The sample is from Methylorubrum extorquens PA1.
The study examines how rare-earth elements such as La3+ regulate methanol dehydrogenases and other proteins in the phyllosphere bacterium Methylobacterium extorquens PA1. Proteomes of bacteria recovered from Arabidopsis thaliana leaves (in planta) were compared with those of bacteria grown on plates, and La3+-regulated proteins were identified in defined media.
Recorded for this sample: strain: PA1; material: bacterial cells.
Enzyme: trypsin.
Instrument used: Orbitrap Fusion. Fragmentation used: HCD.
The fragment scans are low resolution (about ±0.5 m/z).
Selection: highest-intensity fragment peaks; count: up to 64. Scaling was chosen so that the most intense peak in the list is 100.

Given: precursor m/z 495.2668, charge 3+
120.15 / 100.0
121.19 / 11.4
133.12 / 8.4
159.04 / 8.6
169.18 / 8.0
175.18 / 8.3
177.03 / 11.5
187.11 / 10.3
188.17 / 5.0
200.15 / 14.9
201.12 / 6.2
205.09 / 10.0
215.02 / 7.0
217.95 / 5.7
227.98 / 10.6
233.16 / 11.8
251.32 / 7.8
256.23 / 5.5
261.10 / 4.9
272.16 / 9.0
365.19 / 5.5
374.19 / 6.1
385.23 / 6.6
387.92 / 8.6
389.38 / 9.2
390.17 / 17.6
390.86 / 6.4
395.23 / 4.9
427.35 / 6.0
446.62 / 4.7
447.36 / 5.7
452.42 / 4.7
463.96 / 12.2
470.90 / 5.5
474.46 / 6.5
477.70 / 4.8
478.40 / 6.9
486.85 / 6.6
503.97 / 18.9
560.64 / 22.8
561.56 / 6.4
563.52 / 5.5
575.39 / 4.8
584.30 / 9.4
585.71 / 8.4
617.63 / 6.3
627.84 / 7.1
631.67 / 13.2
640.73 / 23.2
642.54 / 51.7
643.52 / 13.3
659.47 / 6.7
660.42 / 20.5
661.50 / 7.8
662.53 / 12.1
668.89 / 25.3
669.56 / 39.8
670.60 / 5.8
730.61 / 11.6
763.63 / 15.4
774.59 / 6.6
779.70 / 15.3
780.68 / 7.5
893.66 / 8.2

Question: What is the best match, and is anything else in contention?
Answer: FGC(cam)LNLHGSLLPR (99%)

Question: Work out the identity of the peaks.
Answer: 175.18 -> y1 +R, 272.16 -> y2 +P, 385.23 -> y3 +L, 585.71 -> y5 +SL, 642.54 -> y6 +G, 779.70 -> y7 +H, 390.17 -> y7²⁺, 503.97 -> y9²⁺ +NL, 560.64 -> y10²⁺ +L, 640.73 -> y11²⁺ +C(cam), 668.89 -> y12²⁺ +G, 205.09 -> b2 +FG, 365.19 -> b3 +C(cam), 478.40 -> b4 +L, 631.67 -> y11-H2O²⁺, 187.11 -> b2-H2O, 575.39 -> b5-NH3, 120.15 -> imm F, 643.52 -> y6 13C, 780.68 -> y7 13C

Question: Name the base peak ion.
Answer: Peak m/z 120.15 -> imm F: the immonium ion of phenylalanine.

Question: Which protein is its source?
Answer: methionyl-tRNA formyltransferase (BK022_07215, A0A1S1P814), residues 101 to 113; the same sequence is also encoded elsewhere (other genes: 1).

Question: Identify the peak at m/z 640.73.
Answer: That's y11²⁺ at m/z 640.73, in other words the last 11 residues (CLNLHGSLLPR), charge 2+.

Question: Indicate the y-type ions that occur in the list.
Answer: y1, y2, y3, y5, y6, y7, y9, y10, y11 and y12.